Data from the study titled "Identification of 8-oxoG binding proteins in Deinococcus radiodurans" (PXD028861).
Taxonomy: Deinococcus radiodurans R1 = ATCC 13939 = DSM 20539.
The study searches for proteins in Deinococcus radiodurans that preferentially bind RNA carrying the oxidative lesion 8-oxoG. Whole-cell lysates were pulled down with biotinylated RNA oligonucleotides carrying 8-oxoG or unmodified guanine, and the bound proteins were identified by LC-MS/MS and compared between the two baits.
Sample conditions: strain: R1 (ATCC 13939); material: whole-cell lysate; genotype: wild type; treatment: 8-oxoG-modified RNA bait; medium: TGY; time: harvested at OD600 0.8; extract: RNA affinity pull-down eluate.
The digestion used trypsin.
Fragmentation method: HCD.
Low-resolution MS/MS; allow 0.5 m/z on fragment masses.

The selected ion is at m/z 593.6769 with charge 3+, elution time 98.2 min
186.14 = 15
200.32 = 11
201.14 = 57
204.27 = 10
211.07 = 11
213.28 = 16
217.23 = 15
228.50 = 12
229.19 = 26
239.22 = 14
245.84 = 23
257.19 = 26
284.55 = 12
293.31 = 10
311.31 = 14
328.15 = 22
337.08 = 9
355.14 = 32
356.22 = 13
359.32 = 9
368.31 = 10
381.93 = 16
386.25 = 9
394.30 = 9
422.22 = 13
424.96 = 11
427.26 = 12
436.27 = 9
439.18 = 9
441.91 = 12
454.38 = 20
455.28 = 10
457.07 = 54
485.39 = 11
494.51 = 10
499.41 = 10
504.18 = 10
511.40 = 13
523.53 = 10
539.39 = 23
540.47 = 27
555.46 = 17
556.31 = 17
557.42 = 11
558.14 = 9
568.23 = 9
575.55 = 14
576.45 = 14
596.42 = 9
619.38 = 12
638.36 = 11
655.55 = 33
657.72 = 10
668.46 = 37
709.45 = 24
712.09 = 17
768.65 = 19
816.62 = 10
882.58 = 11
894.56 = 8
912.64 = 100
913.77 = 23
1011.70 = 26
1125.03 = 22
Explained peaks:
201.14: a2
204.27: y2
229.19: b2
454.38: y4
457.07: y8^2
485.39: b5
539.39: b6-NH3
555.46: y5
556.31: b6 or b11^2
638.36: b7-NH3
655.55: b7
668.46: y6
712.09: y13^2
912.64: y8
913.77: y8+i
1011.70: y9
Leading candidate: VEAGQAVLVPFLTHLGK (near certain)
Share of listed intensity explained: 43% | Backbone bonds with an ion: 10 of 16 | Measured neutral mass: 1778.009 Da